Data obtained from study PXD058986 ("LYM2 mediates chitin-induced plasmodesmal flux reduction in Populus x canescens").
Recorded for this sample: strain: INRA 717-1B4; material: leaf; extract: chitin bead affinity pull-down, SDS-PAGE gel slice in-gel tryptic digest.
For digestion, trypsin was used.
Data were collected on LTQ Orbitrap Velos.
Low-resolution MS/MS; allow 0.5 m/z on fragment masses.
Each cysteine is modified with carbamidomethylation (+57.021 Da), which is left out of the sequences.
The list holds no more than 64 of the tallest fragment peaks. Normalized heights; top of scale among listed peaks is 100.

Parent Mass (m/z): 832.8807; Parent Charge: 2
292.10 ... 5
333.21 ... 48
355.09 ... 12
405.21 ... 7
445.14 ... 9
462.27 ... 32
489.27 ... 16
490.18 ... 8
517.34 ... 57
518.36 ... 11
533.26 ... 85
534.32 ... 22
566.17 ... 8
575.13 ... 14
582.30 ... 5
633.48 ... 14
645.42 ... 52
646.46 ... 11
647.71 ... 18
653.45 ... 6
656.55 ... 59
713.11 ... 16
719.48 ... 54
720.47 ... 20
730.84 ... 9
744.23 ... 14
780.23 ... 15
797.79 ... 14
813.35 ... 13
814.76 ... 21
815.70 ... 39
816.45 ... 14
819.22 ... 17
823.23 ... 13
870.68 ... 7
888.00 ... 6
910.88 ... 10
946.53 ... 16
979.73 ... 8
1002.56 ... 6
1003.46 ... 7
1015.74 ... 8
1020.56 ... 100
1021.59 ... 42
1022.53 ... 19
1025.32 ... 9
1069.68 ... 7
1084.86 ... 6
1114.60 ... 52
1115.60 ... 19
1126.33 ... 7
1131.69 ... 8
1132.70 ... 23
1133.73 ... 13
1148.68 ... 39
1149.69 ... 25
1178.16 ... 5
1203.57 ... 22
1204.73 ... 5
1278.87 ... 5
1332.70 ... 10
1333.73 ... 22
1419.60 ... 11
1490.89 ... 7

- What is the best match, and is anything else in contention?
  [-17.0265]-QELYQWDSVAESAR
Chance of being right: 0.99

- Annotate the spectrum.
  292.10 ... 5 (unknown)
333.21 ... 48 (y3)
355.09 ... 12 (unknown)
405.21 ... 7 (unknown)
445.14 ... 9 (unknown)
462.27 ... 32 (y4)
489.27 ... 16 (a4)
490.18 ... 8 (unknown)
517.34 ... 57 (b4)
518.36 ... 11 (b4 isotope)
533.26 ... 85 (y5)
534.32 ... 22 (y5 isotope)
566.17 ... 8 (unknown)
575.13 ... 14 (y10 2+)
582.30 ... 5 (unknown)
633.48 ... 14 (unknown)
645.42 ... 52 (b5)
646.46 ... 11 (b5 isotope)
647.71 ... 18 (unknown)
653.45 ... 6 (unknown)
656.55 ... 59 (y11 2+)
713.11 ... 16 (y12 2+)
719.48 ... 54 (y7)
720.47 ... 20 (y7 isotope)
730.84 ... 9 (unknown)
744.23 ... 14 (unknown)
780.23 ... 15 (unknown)
797.79 ... 14 (unknown)
813.35 ... 13 (b6-H2O)
814.76 ... 21 (unknown)
815.70 ... 39 (unknown)
816.45 ... 14 (y8-H2O)
819.22 ... 17 (unknown)
823.23 ... 13 (unknown)
870.68 ... 7 (unknown)
888.00 ... 6 (unknown)
910.88 ... 10 (unknown)
946.53 ... 16 (b7)
979.73 ... 8 (unknown)
1002.56 ... 6 (y9-H2O)
1003.46 ... 7 (y9-NH3)
1015.74 ... 8 (unknown)
1020.56 ... 100 (y9)
1021.59 ... 42 (y9 isotope)
1022.53 ... 19 (unknown)
1025.32 ... 9 (unknown)
1069.68 ... 7 (unknown)
1084.86 ... 6 (unknown)
1114.60 ... 52 (b9-H2O)
1115.60 ... 19 (unknown)
1126.33 ... 7 (unknown)
1131.69 ... 8 (y10-NH3)
1132.70 ... 23 (b9)
1133.73 ... 13 (b9 isotope)
1148.68 ... 39 (y10)
1149.69 ... 25 (y10 isotope)
1178.16 ... 5 (unknown)
1203.57 ... 22 (b10)
1204.73 ... 5 (b10 isotope)
1278.87 ... 5 (unknown)
1332.70 ... 10 (b11)
1333.73 ... 22 (unknown)
1419.60 ... 11 (b12)
1490.89 ... 7 (b13)

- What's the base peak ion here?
  It is y9 at m/z 1020.56: the last 9 residues (WDSVAESAR), charge 1+.

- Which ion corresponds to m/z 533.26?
  The peak at m/z 533.26 comes from y5, that is, the last 5 residues (AESAR), charge 1+.

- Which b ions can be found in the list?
  b4, b5, b7, b9, b10, b11, b12 and b13.